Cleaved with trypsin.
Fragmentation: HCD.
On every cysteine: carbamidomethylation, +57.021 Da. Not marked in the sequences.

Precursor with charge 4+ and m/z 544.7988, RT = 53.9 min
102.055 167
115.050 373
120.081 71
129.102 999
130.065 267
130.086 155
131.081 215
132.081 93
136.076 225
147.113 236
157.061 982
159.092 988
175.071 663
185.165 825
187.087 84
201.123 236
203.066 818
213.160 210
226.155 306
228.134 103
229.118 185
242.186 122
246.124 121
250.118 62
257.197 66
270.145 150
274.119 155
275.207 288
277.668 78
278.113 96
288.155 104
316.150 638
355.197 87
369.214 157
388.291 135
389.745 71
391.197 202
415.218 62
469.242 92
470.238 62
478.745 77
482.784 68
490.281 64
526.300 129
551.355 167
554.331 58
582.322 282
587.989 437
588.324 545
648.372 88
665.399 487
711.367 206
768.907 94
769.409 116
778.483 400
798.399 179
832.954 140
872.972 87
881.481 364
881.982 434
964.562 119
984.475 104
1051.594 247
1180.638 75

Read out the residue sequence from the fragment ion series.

The precursor m/z of 544.7988 at charge 4+ translates to a neutral mass of 2175.166 Da.

The y series is read from the C-terminus and starts from water plus a proton (19.018):
y1 147.113: +128.095 = K
y2 275.207: +128.094 = K
y3 388.291: +113.084 = L/I
y4 551.355: +163.064 = Y
y5 665.399: +114.044 = N
y6 778.483: +113.084 = L/I
y7 964.562: +186.079 = W
y8 1051.594: +87.032 = S
y9 1180.638: +129.044 = E
Gap from the last y ion to MH+: 995.54 = an open gap

b ladder (N-terminus first), start = proton (1.007):
b2 203.066: +202.059 = a gap that fits A + M, or D + S (order open)
b3 316.150: +113.084 = L/I
b4 415.218: +99.068 = V
b? 769.409: +354.191 = an open gap

Given the precursor mass, the b ion at 769.409 and the y ion at 1180.638 break bonds that are 227.13 apart: a gap that fits A + R, or L/I + N, or Q + V (order open)

Sequence with mass gaps: (202.059 Da)LV(354.191 Da)(227.13 Da)ESWLNYLKK. Mass does not tell L from I, so L stands for either.

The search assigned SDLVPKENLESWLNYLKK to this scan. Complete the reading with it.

- SD: calculated 202.059, observed 202.059
- PKE: calculated 354.190, observed 354.191
- NL: calculated 227.127, observed 227.13
The whole peptide comes to 2175.158 Da, against 2175.166 measured.

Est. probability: 99%
Explained peaks:
129.10: y1-H2O
159.09: imm(W)
185.17: int(LV-CO)
203.07: b2
175.07: a2
316.15: b3
588.32: y14 3+ iso1
665.40: y5
587.99: y14 3+
881.98: y14 2+ iso1
778.48: y6
881.48: y14 2+
226.16: int(PK)
275.21: y2
582.32: int(PKENL)
1051.59: y8
147.11: y1
201.12: int(DL-CO)
136.08: imm(Y)
213.16: int(LV)
711.37: int(PKENLE)
391.20: int(LNY)
229.12: int(DL)
102.06: imm(E)
551.36: y4
274.12: int(SW)
130.09: y1-NH3
832.95: y13 2+
388.29: y3
526.30: y8 2+
242.19: int(LK)
246.12: int(SW-CO)
964.56: y7
769.41: b7
288.16: a3
228.13: int(NL)
278.11: int(NY)
768.91: y12 2+
469.24: int(PKEN)
648.37: y5-NH3
872.97: y14-NH3 2+
355.20: int(PKE)
1180.64: y9
389.75: y6 2+
482.78: y7 2+
257.20: y2-H2O
415.22: b4
250.12: int(NY-CO)